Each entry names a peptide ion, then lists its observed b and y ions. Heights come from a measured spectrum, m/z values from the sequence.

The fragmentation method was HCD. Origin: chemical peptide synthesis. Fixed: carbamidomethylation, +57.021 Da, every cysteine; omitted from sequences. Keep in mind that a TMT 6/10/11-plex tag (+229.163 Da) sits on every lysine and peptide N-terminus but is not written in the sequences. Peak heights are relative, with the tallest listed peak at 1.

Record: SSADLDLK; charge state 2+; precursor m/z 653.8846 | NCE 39
489.360[1.000] y2
590.298[0.830] b4
818.409[0.780] b6
376.276[0.420] y1
717.471[0.310] y4
317.202[0.260] b1
404.234[0.190] b2
604.387[0.180] y3
475.271[0.120] b3
703.382[0.120] b5
931.493[0.080] b7
990.567[0.080] y7
832.498[0.070] y5
903.535[0.070] y6

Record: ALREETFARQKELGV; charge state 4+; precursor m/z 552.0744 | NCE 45
301.207[1.000] b1
538.801[0.567] b7(2+)
414.291[0.516] b2
574.319[0.433] b8(2+)
285.700[0.423] b3(2+)
689.406[0.423] y10(2+)
414.742[0.412] b5(2+)
175.108[0.340] y2
465.266[0.309] b6(2+)
652.370[0.299] b9(2+)
716.399[0.247] b10(2+)
638.882[0.237] y9(2+)
118.086[0.217] y1
753.927[0.165] y11(2+)
818.449[0.165] y12(2+)
677.730[0.144] b13(3+)
435.249[0.113] b9(3+)
565.348[0.103] y8(2+)
350.221[0.082] b4(2+)
451.779[0.082] y6(2+)

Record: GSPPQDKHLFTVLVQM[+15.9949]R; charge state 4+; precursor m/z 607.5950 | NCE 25
473.610[1.000] b9(3+)
435.915[0.750] b8(3+)
522.633[0.750] b10(3+)
589.338[0.500] b12(3+)
862.482[0.500] y7
1009.550[0.500] y8
549.281[0.250] y4
556.315[0.250] b11(3+)
584.840[0.250] b7(2+)
627.033[0.250] b13(3+)
653.369[0.250] b8(2+)
662.365[0.250] y5